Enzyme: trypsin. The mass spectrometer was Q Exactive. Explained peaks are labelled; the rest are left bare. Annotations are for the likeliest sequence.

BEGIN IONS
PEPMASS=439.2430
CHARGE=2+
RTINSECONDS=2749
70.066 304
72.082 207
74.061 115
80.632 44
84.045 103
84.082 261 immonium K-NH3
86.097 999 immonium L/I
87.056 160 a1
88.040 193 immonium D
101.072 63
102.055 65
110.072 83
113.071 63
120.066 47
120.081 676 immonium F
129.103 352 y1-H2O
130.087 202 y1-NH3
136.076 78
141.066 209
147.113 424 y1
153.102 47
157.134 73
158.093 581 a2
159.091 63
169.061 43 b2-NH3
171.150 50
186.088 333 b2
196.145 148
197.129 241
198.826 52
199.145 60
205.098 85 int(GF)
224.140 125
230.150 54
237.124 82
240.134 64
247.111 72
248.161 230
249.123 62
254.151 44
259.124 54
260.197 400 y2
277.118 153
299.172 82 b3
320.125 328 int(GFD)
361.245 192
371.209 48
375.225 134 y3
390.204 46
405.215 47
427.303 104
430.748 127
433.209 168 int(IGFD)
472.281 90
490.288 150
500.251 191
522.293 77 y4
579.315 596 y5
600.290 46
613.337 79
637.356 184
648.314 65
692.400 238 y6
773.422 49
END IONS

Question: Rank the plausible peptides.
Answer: NAIGFDLK
Match probability: 99%
Also possible: none close